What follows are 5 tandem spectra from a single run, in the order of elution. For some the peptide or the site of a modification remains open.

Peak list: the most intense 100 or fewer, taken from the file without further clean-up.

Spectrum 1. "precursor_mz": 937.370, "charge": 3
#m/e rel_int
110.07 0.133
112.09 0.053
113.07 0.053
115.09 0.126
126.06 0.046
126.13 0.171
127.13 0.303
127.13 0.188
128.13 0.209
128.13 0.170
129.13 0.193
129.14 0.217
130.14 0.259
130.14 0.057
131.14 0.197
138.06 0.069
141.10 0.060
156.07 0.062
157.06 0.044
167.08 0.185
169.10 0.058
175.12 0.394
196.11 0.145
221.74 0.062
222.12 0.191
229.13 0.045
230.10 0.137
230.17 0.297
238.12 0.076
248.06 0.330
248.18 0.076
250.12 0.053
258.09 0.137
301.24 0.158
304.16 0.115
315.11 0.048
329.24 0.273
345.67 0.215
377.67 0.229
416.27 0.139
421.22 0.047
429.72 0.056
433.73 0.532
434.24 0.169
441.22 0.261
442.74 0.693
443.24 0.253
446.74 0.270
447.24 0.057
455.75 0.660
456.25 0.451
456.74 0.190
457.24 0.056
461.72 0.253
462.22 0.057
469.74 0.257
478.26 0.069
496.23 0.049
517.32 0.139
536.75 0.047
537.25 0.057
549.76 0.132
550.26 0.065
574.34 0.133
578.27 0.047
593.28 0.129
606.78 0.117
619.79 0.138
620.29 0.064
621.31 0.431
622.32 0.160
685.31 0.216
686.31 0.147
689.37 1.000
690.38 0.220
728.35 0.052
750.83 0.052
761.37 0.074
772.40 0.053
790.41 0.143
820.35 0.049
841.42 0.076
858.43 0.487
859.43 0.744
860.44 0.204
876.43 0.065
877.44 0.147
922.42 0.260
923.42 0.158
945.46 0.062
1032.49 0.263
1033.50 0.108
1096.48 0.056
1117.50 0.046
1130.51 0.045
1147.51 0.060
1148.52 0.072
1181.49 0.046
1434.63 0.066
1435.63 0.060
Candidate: [+229.1629]-VSTGDTSPC[+57.0215]GTEDSS[+79.9663]PAS[+79.9663]PM[+15.9949]HER
Match probability: 40%
Could also be: [+229.1629]-VSTGDTSPC[+57.0215]GT[+79.9663]EDSSPAS[+79.9663]PM[+15.9949]HER 35%; [+229.1629]-VSTGDTS[+79.9663]PC[+57.0215]GTEDSSPAS[+79.9663]PM[+15.9949]HER 15%; [+229.1629]-VSTGDTSPC[+57.0215]GTEDS[+79.9663]SPAS[+79.9663]PM[+15.9949]HER 5%
Peak annotations (first sequence): 110.07 is immonium H, 112.09 is immonium R-NH3, 126.13 is reporter, 127.13 is reporter, 127.13 is reporter, 128.13 is reporter, 128.13 is reporter, 129.13 is reporter, 129.14 is reporter, 130.14 is reporter, 130.14 is reporter, 131.14 is reporter, 175.12 is y1, 230.17 is cleaved tag, 301.24 is a1, 304.16 is y2, 315.11 is PC[+57.0215]G internal, 329.24 is b1, 377.67 is y6-H3PO4++, 416.27 is b2, 441.22 is y3, 461.72 is y8-H3PO4++, 462.22 is y8-H3PO4++ M+1, 517.32 is b3, 574.34 is b4, 621.31 is y5-CH4SO, 622.32 is y5-CH4SO M+1, 685.31 is y5, 686.31 is y5 M+1, 689.37 is b5, 690.38 is b5 M+1, 859.43 is b7-H2O, 860.44 is b7-H2O M+1, 922.42 is y8-H3PO4, 923.42 is y8-H3PO4 M+1

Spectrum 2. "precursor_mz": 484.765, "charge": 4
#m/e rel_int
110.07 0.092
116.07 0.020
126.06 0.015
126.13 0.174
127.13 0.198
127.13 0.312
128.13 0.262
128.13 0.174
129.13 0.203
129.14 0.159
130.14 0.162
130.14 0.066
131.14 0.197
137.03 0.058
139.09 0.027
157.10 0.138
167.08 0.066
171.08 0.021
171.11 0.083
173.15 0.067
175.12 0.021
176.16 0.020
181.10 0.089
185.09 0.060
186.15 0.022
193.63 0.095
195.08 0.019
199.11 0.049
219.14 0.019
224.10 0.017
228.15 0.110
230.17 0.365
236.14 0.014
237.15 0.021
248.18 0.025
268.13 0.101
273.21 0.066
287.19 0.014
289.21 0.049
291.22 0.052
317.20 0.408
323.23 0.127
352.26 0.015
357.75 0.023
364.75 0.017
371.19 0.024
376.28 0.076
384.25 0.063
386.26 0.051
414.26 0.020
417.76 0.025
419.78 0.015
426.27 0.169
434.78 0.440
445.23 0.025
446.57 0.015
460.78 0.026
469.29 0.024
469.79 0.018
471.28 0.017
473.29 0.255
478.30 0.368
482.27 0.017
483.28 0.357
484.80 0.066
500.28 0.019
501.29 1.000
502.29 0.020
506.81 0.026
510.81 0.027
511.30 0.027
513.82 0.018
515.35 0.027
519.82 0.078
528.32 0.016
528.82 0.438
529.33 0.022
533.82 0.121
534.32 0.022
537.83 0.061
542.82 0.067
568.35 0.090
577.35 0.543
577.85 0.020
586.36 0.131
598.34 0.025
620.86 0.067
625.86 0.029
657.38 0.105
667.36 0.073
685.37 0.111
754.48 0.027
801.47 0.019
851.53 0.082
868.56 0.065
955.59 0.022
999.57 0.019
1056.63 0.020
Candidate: [+229.1629]-SPSPSPTSPGS[+79.9663]LRK[+229.1629]
Match probability: 99%
Peak annotations: 126.13 is reporter, 127.13 is reporter, 127.13 is reporter, 128.13 is reporter, 128.13 is reporter, 129.13 is reporter, 129.14 is reporter, 130.14 is reporter, 130.14 is reporter, 131.14 is reporter, 157.10 is PS-CO internal, 167.08 is PS-H2O internal, 171.11 is PT-CO internal, 181.10 is PT-H2O internal, 185.09 is PS internal, 199.11 is PT internal, 230.17 is cleaved tag, 289.21 is a1, 317.20 is b1, 323.23 is y3++, 357.75 is y4-H3PO4++, 376.28 is y1, 386.26 is a2, 414.26 is b2, 434.78 is y6-H3PO4++, 473.29 is a3, 478.30 is y7-H3PO4++, 501.29 is b3, 502.29 is b3 M+1, 515.35 is y2-NH3, 528.82 is y8-H3PO4++, 529.33 is y8-H3PO4++ M+1, 577.35 is y9-H3PO4++, 577.85 is y9-H3PO4++ M+1, 598.34 is b4, 620.86 is y10-H3PO4++, 657.38 is a5, 667.36 is b5-H2O, 685.37 is b5, 868.56 is y6-H3PO4, 955.59 is y7-H3PO4, 1056.63 is y8-H3PO4

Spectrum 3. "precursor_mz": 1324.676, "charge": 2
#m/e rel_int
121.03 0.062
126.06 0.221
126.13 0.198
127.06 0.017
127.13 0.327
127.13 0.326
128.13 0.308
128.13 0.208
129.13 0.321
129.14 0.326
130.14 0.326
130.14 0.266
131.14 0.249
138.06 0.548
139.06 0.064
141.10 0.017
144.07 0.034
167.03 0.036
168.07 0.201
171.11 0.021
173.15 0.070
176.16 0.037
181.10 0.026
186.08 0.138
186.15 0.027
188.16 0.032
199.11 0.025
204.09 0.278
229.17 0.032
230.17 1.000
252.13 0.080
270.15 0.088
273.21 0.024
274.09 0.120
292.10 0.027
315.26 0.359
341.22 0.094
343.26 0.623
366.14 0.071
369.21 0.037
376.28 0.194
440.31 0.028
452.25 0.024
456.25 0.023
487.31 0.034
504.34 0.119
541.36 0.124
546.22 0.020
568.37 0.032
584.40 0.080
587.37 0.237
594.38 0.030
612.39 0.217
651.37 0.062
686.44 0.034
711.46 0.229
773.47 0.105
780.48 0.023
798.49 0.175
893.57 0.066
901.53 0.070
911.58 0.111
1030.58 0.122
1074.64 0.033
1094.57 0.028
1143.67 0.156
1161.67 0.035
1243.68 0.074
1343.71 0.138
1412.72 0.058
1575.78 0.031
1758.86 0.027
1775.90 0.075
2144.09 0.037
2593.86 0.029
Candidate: [+229.1629]-LPTAVSLYS[+79.9663]PTDEQSVM[+15.9949]QK[+229.1629]
Match probability: 55%
Could also be: [+229.1629]-LPTAVSLYSPT[+79.9663]DEQSVM[+15.9949]QK[+229.1629] 40%
Peak annotations (first sequence): 126.13 is reporter, 127.13 is reporter, 127.13 is reporter, 128.13 is reporter, 128.13 is reporter, 129.13 is reporter, 129.14 is reporter, 130.14 is reporter, 130.14 is reporter, 131.14 is reporter, 230.17 is cleaved tag, 252.13 is PTA-H2O internal, 270.15 is PTA internal, 315.26 is a1, 343.26 is b1, 369.21 is PTAV internal, 376.28 is y1, 440.31 is b2, 456.25 is PTAVS internal, 487.31 is y2-NH3, 504.34 is y2, 541.36 is b3, 584.40 is a4, 587.37 is y3-CH4SO, 594.38 is b4-H2O, 612.39 is b4, 651.37 is y3, 686.44 is y4-CH4SO, 711.46 is b5, 773.47 is y5-CH4SO, 780.48 is b6-H2O, 798.49 is b6, 893.57 is b7-H2O, 901.53 is y6-CH4SO, 911.58 is b7, 1030.58 is y7-CH4SO, 1074.64 is b8, 1094.57 is y7, 1143.67 is b9-H3PO4, 1343.71 is y10-CH4SO

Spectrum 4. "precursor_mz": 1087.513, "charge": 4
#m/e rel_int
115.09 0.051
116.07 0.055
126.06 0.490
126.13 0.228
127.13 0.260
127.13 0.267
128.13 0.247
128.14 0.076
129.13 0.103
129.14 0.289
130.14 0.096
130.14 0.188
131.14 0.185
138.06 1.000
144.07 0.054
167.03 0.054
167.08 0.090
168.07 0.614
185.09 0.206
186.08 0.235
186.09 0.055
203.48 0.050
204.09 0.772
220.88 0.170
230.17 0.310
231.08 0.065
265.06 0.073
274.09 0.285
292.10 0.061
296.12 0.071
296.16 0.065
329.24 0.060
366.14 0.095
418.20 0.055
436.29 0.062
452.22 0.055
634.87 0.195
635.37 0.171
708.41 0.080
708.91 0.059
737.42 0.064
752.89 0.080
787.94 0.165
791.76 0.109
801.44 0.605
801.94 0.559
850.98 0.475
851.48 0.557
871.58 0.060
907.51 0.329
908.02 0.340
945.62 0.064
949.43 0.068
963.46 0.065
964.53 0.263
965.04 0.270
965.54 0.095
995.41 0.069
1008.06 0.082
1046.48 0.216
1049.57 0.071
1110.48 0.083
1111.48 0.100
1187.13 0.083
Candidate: [+229.1629]-VGGAK[+229.1629]PAGGDFGEVLNSTANATSTM[+15.9949]TTEPPPEQM[+15.9949]TES[+79.9663]P
Match probability: 35%
Could also be: [+229.1629]-VGGAK[+229.1629]PAGGDFGEVLNST[+79.9663]ANATSTM[+15.9949]TTEPPPEQM[+15.9949]TESP 10%; [+229.1629]-VGGAK[+229.1629]PAGGDFGEVLNSTANATS[+79.9663]TM[+15.9949]TTEPPPEQM[+15.9949]TESP 10%; [+229.1629]-VGGAK[+229.1629]PAGGDFGEVLNS[+79.9663]TANATSTM[+15.9949]TTEPPPEQM[+15.9949]TESP 5%
Peak annotations (first sequence): 116.07 is y1, 126.13 is reporter, 127.13 is reporter, 127.13 is reporter, 128.13 is reporter, 128.14 is reporter, 129.13 is reporter, 129.14 is reporter, 130.14 is reporter, 130.14 is reporter, 131.14 is reporter, 185.09 is y2-H3PO4, 186.09 is GGA internal, 230.17 is cleaved tag, 265.06 is y2-H2O, 329.24 is b1, 436.29 is b5++, 452.22 is PPEQ internal, 634.87 is b10++, 635.37 is b10++ M+1, 708.41 is b11++, 708.91 is b11++ M+1, 801.44 is b13++, 801.94 is b13++ M+1, 850.98 is b14++, 851.48 is b14++ M+1, 871.58 is b5, 907.51 is b15++, 908.02 is b15++ M+1, 964.53 is b16++, 965.04 is b16++ M+1, 965.54 is b16++ M+2, 1008.06 is b17++, 1049.57 is b18-H2O++, 1110.48 is y10-H3PO4, 1111.48 is y10-H3PO4 M+1

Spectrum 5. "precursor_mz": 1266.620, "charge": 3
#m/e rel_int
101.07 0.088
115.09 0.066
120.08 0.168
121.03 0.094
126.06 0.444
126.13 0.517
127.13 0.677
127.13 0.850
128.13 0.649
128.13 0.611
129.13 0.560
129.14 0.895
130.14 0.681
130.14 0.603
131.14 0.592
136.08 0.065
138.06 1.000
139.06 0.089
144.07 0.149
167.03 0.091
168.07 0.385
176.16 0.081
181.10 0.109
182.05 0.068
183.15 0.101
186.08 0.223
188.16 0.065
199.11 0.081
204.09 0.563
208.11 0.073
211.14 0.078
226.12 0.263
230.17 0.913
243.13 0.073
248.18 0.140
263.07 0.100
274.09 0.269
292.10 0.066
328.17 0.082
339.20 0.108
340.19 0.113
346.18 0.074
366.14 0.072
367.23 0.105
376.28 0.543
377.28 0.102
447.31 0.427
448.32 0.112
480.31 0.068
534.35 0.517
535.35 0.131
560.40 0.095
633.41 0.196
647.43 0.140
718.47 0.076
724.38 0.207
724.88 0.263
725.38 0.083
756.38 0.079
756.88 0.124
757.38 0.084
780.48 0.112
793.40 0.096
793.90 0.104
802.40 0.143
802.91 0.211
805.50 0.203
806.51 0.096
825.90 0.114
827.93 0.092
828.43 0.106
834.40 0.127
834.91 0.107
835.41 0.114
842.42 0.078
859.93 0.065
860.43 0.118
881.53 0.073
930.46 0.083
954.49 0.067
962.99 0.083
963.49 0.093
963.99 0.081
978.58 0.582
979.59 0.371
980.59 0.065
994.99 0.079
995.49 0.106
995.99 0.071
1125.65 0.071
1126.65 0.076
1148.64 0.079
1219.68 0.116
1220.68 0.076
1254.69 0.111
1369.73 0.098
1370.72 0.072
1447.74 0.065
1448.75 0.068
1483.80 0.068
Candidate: [+229.1629]-M[+15.9949]K[+229.1629]ES[+79.9663]ETFSDSS[+79.9663]PIEIIDEFPTFVSAK[+229.1629]
Match probability: 25%
Could also be: [+229.1629]-M[+15.9949]K[+229.1629]ESET[+79.9663]FSDSS[+79.9663]PIEIIDEFPTFVSAK[+229.1629] 20%; [+229.1629]-M[+15.9949]K[+229.1629]ESETFS[+79.9663]DSS[+79.9663]PIEIIDEFPTFVSAK[+229.1629] 20%; [+229.1629]-M[+15.9949]K[+229.1629]ES[+79.9663]ETFSDS[+79.9663]SPIEIIDEFPTFVSAK[+229.1629] 5%
Peak annotations (first sequence): 120.08 is immonium F, 126.13 is reporter, 127.13 is reporter, 127.13 is reporter, 128.13 is reporter, 128.13 is reporter, 129.13 is reporter, 129.14 is reporter, 130.14 is reporter, 130.14 is reporter, 131.14 is reporter, 230.17 is cleaved tag, 328.17 is FPT-H2O internal, 340.19 is PIE internal, 346.18 is FPT internal, 376.28 is y1, 377.28 is y1 M+1, 447.31 is y2, 448.32 is y2 M+1, 534.35 is y3, 535.35 is y3 M+1, 633.41 is y4, 756.38 is b9-H3PO4++, 756.88 is b9-H3PO4++ M+1, 757.38 is b9-H3PO4++ M+2, 780.48 is y5, 881.53 is y6, 978.58 is y7, 979.59 is y7 M+1, 980.59 is y7 M+2, 1125.65 is y8, 1126.65 is y8 M+1, 1254.69 is y9, 1369.73 is y10, 1370.72 is y10 M+1

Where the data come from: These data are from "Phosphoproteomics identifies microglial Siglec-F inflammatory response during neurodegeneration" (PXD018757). The sample originates from Mus musculus. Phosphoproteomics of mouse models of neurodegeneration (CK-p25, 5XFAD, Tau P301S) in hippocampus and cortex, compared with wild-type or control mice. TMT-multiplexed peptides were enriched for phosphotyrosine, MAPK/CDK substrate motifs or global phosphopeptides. Conditions of this sample: method: TMT labelled, phosphopeptide enrichment, LC-MS/MS. Proteolysis: trypsin. Fragmentation type: HCD.